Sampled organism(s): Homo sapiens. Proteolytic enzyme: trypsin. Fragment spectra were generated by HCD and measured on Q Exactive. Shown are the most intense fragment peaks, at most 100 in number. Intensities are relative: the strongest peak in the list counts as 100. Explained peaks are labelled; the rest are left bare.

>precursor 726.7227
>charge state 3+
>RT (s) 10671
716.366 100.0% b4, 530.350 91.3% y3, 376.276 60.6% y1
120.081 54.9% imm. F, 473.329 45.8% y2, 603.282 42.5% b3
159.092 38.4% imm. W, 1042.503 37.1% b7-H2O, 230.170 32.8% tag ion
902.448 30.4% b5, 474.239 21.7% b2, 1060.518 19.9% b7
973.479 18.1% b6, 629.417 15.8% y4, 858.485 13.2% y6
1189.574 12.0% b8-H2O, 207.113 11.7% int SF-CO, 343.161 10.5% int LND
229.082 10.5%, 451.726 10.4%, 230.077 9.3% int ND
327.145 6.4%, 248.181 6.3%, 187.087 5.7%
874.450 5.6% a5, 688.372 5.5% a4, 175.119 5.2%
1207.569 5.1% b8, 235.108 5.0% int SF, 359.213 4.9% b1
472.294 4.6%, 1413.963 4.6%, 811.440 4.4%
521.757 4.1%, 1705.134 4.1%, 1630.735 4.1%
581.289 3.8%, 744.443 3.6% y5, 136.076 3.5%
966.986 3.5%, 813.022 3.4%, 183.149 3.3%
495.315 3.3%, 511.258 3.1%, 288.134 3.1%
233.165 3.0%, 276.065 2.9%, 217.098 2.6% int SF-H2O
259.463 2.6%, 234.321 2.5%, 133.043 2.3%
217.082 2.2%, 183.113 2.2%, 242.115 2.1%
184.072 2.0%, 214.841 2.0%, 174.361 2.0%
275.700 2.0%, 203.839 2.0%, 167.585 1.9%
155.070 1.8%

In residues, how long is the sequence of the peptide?
Number of residues: 15.

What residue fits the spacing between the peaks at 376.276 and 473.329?
Gap: 97.053 | Match: proline (P) | Residue mass: 97.053

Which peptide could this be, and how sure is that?
[+229.1629]-EDELWASFLNDVGPK[+229.1629] (0.99)

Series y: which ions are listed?
y1, y2, y3, y4, y5 and y6.

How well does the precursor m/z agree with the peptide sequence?
Against the calculated m/z of 726.7210, the error is +2.4 ppm.